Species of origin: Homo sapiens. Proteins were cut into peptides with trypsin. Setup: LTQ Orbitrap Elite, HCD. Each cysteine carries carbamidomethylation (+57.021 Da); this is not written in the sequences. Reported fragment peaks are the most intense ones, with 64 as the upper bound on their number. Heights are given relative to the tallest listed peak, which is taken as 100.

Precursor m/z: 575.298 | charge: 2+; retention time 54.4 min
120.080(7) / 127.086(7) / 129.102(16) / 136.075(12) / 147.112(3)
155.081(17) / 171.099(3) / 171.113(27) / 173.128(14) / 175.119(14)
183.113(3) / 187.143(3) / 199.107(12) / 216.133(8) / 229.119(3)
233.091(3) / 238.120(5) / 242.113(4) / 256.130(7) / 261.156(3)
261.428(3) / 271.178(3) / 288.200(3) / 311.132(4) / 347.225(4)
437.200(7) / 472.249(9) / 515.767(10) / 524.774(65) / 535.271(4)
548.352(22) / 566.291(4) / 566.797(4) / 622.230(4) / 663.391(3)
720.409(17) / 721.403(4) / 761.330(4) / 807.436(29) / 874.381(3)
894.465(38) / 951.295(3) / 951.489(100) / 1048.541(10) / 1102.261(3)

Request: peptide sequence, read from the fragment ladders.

Precursor (2+) at m/z 575.298: neutral mass 1148.581 Da.

y ladder from the C-terminus, baseline water + proton = 19.018:
y1 175.119: +156.101 = R
y2 288.200: +113.081 = L/I
y4 548.352: +260.152 = a gap that could be F + L/I
y5 663.391: +115.039 = D
y6 720.409: +57.018 = G
y7 807.436: +87.027 = S
y8 894.465: +87.029 = S
y9 951.489: +57.024 = G
y10 1048.541: +97.052 = P
Remaining mass between the last y ion and MH+: 101.05 = T

b ions in order from the N-terminus, measured from a proton (1.007):
b2 199.107: +198.100 = a gap that could be P + T
b3 256.130: +57.023 = G

Combined: TPGSSGD{260.152}LR. These steps give only the mass of each gap. L is written for L/I.

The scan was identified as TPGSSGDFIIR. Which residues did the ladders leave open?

- FI: calculated 260.152, observed 260.152
Whole peptide: calculated 1148.583 Da, measured 1148.581.

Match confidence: 99%
Identified fragments:
y1+: 175.12
y2+: 288.20
y4+: 548.35
y5+: 663.39
y6+: 720.41
y7+: 807.44
y8+: 894.47
y9+: 951.49
y10+: 1048.54
y10++: 524.77
b2+: 199.11
b3+: 256.13
y2-NH3+: 271.18
y10-H2O++: 515.77
b3-H2O+: 238.12
a2+: 171.11
precursor-H2O++: 566.29
internal PG-CO: 127.09
internal PG: 155.08
internal PGS: 242.11
immonium F: 120.08
precursor-H2O++ isotope: 566.80